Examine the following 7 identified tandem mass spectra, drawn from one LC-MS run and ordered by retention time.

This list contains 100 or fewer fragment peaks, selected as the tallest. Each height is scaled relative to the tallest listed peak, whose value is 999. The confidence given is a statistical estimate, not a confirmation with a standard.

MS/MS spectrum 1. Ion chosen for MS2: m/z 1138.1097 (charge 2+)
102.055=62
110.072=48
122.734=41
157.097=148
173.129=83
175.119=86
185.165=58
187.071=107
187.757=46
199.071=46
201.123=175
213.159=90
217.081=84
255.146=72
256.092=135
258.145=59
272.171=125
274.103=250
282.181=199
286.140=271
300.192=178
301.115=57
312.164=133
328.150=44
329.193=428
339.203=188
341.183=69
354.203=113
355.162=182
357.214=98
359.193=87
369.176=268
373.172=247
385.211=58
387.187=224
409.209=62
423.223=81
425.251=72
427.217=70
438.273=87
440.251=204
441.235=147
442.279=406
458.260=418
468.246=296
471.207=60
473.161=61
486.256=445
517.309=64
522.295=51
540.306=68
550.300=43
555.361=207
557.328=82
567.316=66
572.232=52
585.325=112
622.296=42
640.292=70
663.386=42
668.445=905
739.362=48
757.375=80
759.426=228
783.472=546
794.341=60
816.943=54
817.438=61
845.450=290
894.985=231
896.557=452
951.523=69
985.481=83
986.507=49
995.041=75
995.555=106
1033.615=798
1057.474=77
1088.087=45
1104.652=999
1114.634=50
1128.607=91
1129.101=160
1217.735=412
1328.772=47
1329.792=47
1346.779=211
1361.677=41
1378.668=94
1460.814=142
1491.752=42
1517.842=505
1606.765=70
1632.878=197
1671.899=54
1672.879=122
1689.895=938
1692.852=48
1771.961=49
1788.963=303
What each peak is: 1104.652 -> y10+; 1689.895 -> y16+; 668.445 -> y6+; 1033.615 -> y9+; 783.472 -> y7+; 1517.842 -> y14+; 896.557 -> y8+; 486.256 -> b5+; 329.193 -> y3+; 458.260 -> a5+; 1217.735 -> y11+; 442.279 -> y4+; 1788.963 -> y17+; 468.246 -> b5-H2O+; 845.450 -> y16++; 286.140 -> b3+; 274.103 -> internal-GES; 373.172 -> b4+; 894.985 -> y17++; 759.426 -> y14++; 387.187 -> internal-GESL; 1346.779 -> y12+; 555.361 -> y5+; 282.181 -> internal-SLV-H2O; 1632.878 -> y15+; 355.162 -> b4-H2O+; 300.192 -> internal-SLV; 201.123 -> internal-SL; 1129.101 -> precursor-NH3++; 157.097 -> b2+; 1460.814 -> y13+; 256.092 -> internal-GES-H2O; 312.164 -> y3-NH3+; 272.171 -> y2+; 1672.879 -> y16-NH3+; 585.325 -> b6+; 187.071 -> internal-GE; 357.214 -> internal-SLVG; 1378.668 -> b14+; 1128.607 -> precursor-H2O++; 213.159 -> internal-LV; 175.119 -> y1+; 217.081 -> internal-ES; 173.129 -> internal-SL-CO; 557.328 -> a6+; 757.375 -> b8+; 1057.474 -> b11+; 995.041 -> y19++; 255.146 -> y2-NH3+; 425.251 -> y4-NH3+; 1606.765 -> b16+; 951.523 -> y18++; 567.316 -> b6-H2O+; 102.055 -> imm. E; 817.438 -> y15++ isotope; 258.145 -> a3+; 185.165 -> internal-LV-CO; 385.211 -> internal-LVGD; 301.115 -> internal-GNE; 816.943 -> y15++; 110.072 -> imm. H; 739.362 -> b8-H2O+; 1328.772 -> y12-H2O+; 199.071 -> internal-ES-H2O; 1491.752 -> b15+
Best candidate: VGESLVGDGNEIAHIDLILGPR with an M+1 precursor, probability 99%
Molecular formula: C99H164N28O33; Theoretical neutral mass: 2273.2016 Da

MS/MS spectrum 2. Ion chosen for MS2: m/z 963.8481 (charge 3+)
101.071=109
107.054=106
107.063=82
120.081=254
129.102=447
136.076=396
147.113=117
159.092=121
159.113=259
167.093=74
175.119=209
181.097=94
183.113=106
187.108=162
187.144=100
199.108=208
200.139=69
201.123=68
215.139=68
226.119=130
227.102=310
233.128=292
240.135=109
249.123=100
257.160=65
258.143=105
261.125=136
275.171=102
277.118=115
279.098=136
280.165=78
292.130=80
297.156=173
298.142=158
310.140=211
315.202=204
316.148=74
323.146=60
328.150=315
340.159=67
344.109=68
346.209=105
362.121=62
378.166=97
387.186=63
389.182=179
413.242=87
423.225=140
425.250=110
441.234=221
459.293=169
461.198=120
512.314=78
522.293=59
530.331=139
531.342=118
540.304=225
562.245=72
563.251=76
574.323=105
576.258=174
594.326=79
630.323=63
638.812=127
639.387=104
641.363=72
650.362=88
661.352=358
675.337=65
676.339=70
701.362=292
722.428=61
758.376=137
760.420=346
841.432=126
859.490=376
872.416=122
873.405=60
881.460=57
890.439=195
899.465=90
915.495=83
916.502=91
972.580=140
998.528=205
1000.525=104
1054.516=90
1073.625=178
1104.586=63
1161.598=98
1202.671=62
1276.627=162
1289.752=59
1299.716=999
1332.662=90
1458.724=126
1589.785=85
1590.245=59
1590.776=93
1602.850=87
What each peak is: 1299.716 -> y12+; 129.102 -> y1-H2O+; 136.076 -> imm. Y; 859.490 -> y8+; 661.352 -> y6+; 760.420 -> y7+; 328.150 -> internal-PET; 701.362 -> b6+; 120.081 -> imm. F; 540.304 -> internal-PETIV; 441.234 -> b8-H2O++; 310.140 -> internal-PET-H2O; 998.528 -> b9+; 1073.625 -> y10+; 297.156 -> internal-PQA; 459.293 -> y4+; 1276.627 -> b11+; 298.142 -> internal-DVT-H2O; 972.580 -> y9+; 638.812 -> b11++; 1458.724 -> b13-H2O+; 147.113 -> y1+; 277.118 -> b2+; 425.250 -> internal-KPQA; 101.071 -> imm. Q; 258.143 -> y2-NH3+; 574.323 -> y5+; 346.209 -> y3+; 275.171 -> y2+; 249.123 -> a2+; 1161.598 -> b10+; 378.166 -> internal-VYD; 899.465 -> b8+; 650.362 -> y12++; 594.326 -> internal-PQAPTV; 316.148 -> internal-DVT; 641.363 -> y12-H2O++; 676.339 -> internal-PTVYDV isotope; 675.337 -> internal-PTVYDV; 257.160 -> y2-H2O+; 387.186 -> internal-SDLA; 630.323 -> b5+; 1202.671 -> y11+; 881.460 -> b8-H2O+
Best candidate: FEKPQAPTVYDVTIPETIVVSDLAQK with an M+1 precursor, probability 99%
Molecular formula: C132H210N30O42; Theoretical neutral mass: 2887.5219 Da

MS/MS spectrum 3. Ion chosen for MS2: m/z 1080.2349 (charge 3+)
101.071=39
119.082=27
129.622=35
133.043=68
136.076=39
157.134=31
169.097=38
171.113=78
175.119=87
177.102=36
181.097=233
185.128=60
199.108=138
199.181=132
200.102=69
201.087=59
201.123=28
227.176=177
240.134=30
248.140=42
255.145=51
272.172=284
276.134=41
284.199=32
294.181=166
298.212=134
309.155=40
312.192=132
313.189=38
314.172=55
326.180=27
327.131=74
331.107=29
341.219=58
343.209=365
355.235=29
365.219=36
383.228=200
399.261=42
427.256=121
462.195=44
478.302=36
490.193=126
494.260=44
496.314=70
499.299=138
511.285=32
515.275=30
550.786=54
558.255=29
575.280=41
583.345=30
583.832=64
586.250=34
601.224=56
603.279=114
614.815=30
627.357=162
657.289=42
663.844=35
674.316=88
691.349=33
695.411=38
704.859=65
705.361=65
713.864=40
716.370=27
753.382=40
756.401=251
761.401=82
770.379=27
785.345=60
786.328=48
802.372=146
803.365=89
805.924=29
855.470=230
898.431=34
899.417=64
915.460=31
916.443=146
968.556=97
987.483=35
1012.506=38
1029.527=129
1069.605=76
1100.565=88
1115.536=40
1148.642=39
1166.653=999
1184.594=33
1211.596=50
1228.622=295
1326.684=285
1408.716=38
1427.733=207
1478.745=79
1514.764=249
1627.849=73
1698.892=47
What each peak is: 1166.653 -> y11+; 343.209 -> y3+; 1228.622 -> b11+; 1326.684 -> y12+; 272.172 -> y2+; 756.401 -> y7+; 1514.764 -> y14+; 181.097 -> internal-PT-H2O; 855.470 -> y8+; 1427.733 -> y13+; 383.228 -> internal-PTLA; 227.176 -> b2+; 294.181 -> internal-PTL-H2O; 627.357 -> y6+; 916.443 -> b8+; 499.299 -> y5+; 199.108 -> internal-PT; 298.212 -> b3+; 199.181 -> a2+; 312.192 -> internal-PTL; 1029.527 -> b9+; 490.193 -> internal-PDNY; 427.256 -> b4+; 603.279 -> internal-PDNYI; 968.556 -> y9+; 1100.565 -> b10+; 674.316 -> internal-PDNYIA; 175.119 -> y1+; 171.113 -> internal-VA; 1069.605 -> y10+; 327.131 -> internal-PDN; 1627.849 -> y15+; 496.314 -> internal-PTLAL; 200.102 -> internal-AQ; 133.043 -> imm. C(cam); 705.361 -> y13-H2O++; 583.832 -> y11++; 899.417 -> b8-NH3+; 185.128 -> internal-LA; 201.087 -> internal-AE; 314.172 -> internal-LAE; 255.145 -> y2-NH3+; 1211.596 -> b11-NH3+; 1698.892 -> y16+; 399.261 -> a4+; 753.382 -> b7+; 1148.642 -> y11-H2O+; 136.076 -> imm. Y; 101.071 -> imm. Q; 313.189 -> internal-IAQ; 1408.716 -> b13-H2O+; 169.097 -> internal-AP; 1012.506 -> b9-NH3+; 663.844 -> y12++; 898.431 -> b8-H2O+; 157.134 -> internal-LA-CO; 583.345 -> internal-PTLALS; 201.123 -> internal-LS; 326.180 -> y3-NH3+
Best candidate: ILAEPDNYIAQPTLALSTC[Carbamidomethyl]PTLVEQGVAPR with an M+1 precursor, probability 99%
Molecular formula: C143H233N37O46S; Theoretical neutral mass: 3236.6751 Da

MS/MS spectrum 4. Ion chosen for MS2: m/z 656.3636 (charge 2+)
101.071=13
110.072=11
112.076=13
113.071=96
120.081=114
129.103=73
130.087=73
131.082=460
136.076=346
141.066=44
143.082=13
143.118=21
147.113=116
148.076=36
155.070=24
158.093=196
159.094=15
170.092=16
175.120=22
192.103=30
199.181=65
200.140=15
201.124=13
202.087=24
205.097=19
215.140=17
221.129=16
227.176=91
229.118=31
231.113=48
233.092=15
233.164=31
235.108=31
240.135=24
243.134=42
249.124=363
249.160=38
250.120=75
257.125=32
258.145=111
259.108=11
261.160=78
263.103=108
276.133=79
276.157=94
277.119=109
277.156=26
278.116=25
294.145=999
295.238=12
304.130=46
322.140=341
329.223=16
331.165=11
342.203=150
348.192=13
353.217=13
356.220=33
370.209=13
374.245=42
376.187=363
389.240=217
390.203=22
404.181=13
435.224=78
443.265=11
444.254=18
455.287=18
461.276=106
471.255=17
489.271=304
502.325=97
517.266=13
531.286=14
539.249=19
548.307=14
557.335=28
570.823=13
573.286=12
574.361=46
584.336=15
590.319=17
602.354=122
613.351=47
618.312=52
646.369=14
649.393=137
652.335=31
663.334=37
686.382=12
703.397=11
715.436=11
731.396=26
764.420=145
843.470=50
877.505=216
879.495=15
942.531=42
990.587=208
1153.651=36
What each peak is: 294.145 -> a2+; 131.082 -> a1+; 376.187 -> internal-IDF; 136.076 -> imm. Y; 322.140 -> b2+; 489.271 -> internal-LIDF; 389.240 -> y3+; 877.505 -> y7+; 990.587 -> y8+; 342.203 -> internal-LID; 764.420 -> y6+; 649.393 -> y5+; 147.113 -> y1+; 120.081 -> imm. F; 258.145 -> y2-H2O+; 263.103 -> internal-DF; 502.325 -> y4+; 276.157 -> y2+; 227.176 -> internal-LI; 261.160 -> internal-FL; 435.224 -> b3+; 129.103 -> y1-H2O+; 130.087 -> y1-NH3+; 199.181 -> internal-LI-CO; 304.130 -> b2-H2O+; 243.134 -> internal-LE; 374.245 -> internal-FLL; 249.160 -> internal-YL-CO; 663.334 -> b5+; 1153.651 -> y9+; 356.220 -> internal-LLE; 229.118 -> internal-ID; 233.164 -> internal-FL-CO; 235.108 -> internal-DF-CO; 277.156 -> internal-YL; 215.140 -> internal-LE-CO; 548.307 -> b4+; 201.124 -> internal-ID-CO
Best candidate: [Carbamidomethyl]-TYLIDFLLEK, probability 85%
Molecular formula: C63H98N12O18; Theoretical neutral mass: 1310.7122 Da; Precursor error: +0.3 ppm

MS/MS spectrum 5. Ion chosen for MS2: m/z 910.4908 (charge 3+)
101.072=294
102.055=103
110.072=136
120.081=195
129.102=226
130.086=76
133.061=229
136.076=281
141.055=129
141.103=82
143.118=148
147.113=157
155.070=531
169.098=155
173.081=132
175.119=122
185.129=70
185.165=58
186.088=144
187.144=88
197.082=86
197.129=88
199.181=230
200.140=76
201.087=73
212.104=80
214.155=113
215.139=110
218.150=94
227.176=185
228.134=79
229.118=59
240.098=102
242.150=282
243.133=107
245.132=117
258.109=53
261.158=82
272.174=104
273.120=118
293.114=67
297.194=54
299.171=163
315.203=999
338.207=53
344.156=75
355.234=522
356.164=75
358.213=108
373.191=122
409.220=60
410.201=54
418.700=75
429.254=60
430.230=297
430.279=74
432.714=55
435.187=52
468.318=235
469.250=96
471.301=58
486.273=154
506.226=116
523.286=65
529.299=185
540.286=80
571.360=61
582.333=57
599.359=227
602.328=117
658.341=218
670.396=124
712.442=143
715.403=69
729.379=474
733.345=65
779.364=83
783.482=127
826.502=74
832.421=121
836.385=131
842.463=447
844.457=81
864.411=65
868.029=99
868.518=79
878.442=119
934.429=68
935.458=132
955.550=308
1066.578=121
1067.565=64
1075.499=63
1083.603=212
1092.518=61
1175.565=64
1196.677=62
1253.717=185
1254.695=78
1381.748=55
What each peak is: 315.203 -> y3+; 355.234 -> b3+; 729.379 -> y7+; 842.463 -> y8+; 955.550 -> y9+; 430.230 -> y4+; 101.072 -> imm. Q; 242.150 -> internal-IQ; 136.076 -> imm. Y; 468.318 -> b4+; 199.181 -> a2+; 599.359 -> b5+; 129.102 -> y1-H2O+; 658.341 -> y6+; 1083.603 -> y10+; 227.176 -> b2+; 529.299 -> y5+; 1253.717 -> y12+; 299.171 -> internal-QGL; 147.113 -> y1+; 169.098 -> internal-PA; 486.273 -> internal-IQLM; 186.088 -> internal-GQ; 712.442 -> b6+; 783.482 -> b7+; 373.191 -> internal-QLM; 1066.578 -> y10-NH3+; 273.120 -> internal-SGQ; 245.132 -> internal-LM; 214.155 -> internal-IQ-CO; 358.213 -> internal-LML; 102.055 -> imm. E; 240.098 -> internal-EQ-H2O; 218.150 -> y2+; 141.103 -> internal-PA-CO; 130.086 -> y1-NH3+; 200.140 -> y2-H2O+; 344.156 -> internal-ASGQ; 201.087 -> internal-AE; 185.129 -> internal-LA; 293.114 -> internal-YE; 571.360 -> a5+; 429.254 -> internal-LMLA; 229.118 -> internal-EV; 582.333 -> b5-NH3+; 297.194 -> y3-H2O+; 338.207 -> b3-NH3+; 258.109 -> internal-EQ
Best candidate: LIQLMLASGQYEQGLQLIAEVDPAK with an M+1 precursor, probability 98%
Molecular formula: C122H202N30O38S; Theoretical neutral mass: 2727.4517 Da

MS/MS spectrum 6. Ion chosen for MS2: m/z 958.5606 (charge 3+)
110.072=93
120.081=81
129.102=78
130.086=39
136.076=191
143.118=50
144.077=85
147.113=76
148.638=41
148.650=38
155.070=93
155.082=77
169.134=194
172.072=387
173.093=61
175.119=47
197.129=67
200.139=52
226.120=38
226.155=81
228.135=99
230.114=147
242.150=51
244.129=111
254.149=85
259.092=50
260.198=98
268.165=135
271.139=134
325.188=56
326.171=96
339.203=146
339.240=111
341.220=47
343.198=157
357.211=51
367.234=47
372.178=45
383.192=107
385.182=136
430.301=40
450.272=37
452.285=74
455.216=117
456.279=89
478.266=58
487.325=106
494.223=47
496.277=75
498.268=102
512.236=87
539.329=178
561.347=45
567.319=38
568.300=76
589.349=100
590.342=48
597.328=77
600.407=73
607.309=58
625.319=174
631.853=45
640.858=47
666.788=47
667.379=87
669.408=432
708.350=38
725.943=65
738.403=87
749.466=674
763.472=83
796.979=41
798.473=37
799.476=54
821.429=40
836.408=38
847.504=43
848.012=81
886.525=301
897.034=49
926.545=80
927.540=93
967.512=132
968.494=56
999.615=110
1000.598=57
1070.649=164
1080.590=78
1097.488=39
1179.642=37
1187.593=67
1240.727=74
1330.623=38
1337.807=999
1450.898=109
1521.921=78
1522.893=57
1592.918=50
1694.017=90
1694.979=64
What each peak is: 1337.807 -> y13+; 749.466 -> y7+; 669.408 -> y13++; 886.525 -> y8+; 169.134 -> internal-PV-CO; 539.329 -> y5+; 625.319 -> b6+; 1070.649 -> y10+; 343.198 -> internal-ITQ; 230.114 -> internal-TQ; 339.203 -> internal-ALPG; 268.165 -> b3+; 967.512 -> b9+; 455.216 -> internal-PVEE; 339.240 -> a4+; 244.129 -> internal-TAA; 999.615 -> y9+; 1450.898 -> y14+; 383.192 -> internal-GPVE; 589.349 -> internal-PGIAIH; 326.171 -> internal-PVE; 110.072 -> imm. H; 1694.017 -> y17+; 456.279 -> internal-ITQL; 738.403 -> b7+; 254.149 -> internal-GPV; 848.012 -> y17++ isotope; 1521.921 -> y15+; 1080.590 -> b10+; 597.328 -> a6+; 155.082 -> internal-GP; 568.300 -> internal-PVEEI; 496.277 -> b5+; 452.285 -> internal-PGIAI; 197.129 -> internal-PV; 725.943 -> y14++; 173.093 -> internal-TA; 607.309 -> b6-H2O+; 478.266 -> b5-H2O+; 325.188 -> internal-ITQ-H2O; 242.150 -> internal-QL; 357.211 -> internal-TAAL; 143.118 -> a2+; 259.092 -> internal-EE; 897.034 -> y18++; 367.234 -> b4+; 175.119 -> y1+; 341.220 -> internal-QLV; 372.178 -> internal-EEI; 847.504 -> y17++; 796.979 -> y16++; 821.429 -> b8-H2O+; 226.120 -> internal-TAA-H2O; 1179.642 -> b11+
Best candidate: IGPVEEITQLVTAALPGIAIHPLPVAPR with an M+1 precursor, probability 99%
Molecular formula: C133H222N34O36; Theoretical neutral mass: 2871.6586 Da

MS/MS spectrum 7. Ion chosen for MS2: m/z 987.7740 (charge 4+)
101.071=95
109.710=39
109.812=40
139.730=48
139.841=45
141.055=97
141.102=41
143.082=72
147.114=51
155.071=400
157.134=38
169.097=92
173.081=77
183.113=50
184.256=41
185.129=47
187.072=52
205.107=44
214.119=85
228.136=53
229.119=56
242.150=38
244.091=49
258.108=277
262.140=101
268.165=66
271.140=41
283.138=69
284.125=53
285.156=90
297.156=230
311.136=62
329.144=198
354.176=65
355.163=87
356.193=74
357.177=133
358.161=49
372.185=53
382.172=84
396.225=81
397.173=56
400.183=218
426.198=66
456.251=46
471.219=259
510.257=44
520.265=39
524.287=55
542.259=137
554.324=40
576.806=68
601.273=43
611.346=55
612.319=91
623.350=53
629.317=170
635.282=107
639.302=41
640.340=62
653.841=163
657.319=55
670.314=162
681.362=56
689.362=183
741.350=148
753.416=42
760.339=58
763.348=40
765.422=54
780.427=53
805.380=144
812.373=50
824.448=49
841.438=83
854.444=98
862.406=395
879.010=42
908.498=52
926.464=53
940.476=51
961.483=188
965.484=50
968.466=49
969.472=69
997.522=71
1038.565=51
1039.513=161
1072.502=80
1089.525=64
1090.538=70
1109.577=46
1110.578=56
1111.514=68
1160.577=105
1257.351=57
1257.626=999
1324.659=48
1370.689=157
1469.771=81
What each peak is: 1257.626 -> y12+; 862.406 -> y8+; 258.108 -> b3+; 471.219 -> b6+; 297.156 -> internal-PAQ; 400.183 -> b5+; 329.144 -> b4+; 961.483 -> y9+; 629.317 -> y12++; 670.314 -> b8+; 1039.513 -> b12+; 1370.689 -> y13+; 741.350 -> b9+; 805.380 -> y7+; 542.259 -> b7+; 357.177 -> internal-LQD; 635.282 -> y5+; 1160.577 -> y11+; 262.140 -> y2+; 854.444 -> b10+; 101.071 -> imm. Q; 169.097 -> internal-PA; 285.156 -> internal-QVG; 214.119 -> internal-NV; 382.172 -> b5-H2O+; 1469.771 -> y14+; 396.225 -> internal-PAQV; 1072.502 -> y10-NH3+; 356.193 -> internal-AQVG; 143.082 -> internal-AA; 1090.538 -> y10+ isotope; 969.472 -> b11+ isotope; 1089.525 -> y10+; 311.136 -> b4-H2O+; 229.119 -> internal-DL; 228.136 -> internal-LN; 372.185 -> a5+; 187.072 -> b2+; 147.114 -> y1+; 244.091 -> internal-QD; 968.466 -> b11+; 1324.659 -> b15+; 185.129 -> internal-AL; 141.102 -> internal-PA-CO; 271.140 -> internal-AAQ; 157.134 -> internal-AL-CO; 242.150 -> internal-LQ
Best candidate: ADAAAAAQALNALATALAAQTLQDLQVLPAQVGGLC[Carbamidomethyl]NVDK with an M+2 precursor, probability 98%
Molecular formula: C169H285N49O57S; Theoretical neutral mass: 3945.0630 Da

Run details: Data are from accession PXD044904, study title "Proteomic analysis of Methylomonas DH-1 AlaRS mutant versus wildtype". This sample is of Methylomonas sp. origin. Digestion of the proteins employed trypsin. Tandem mass spectra were obtained on Q Exactive Plus by means of HCD fragmentation.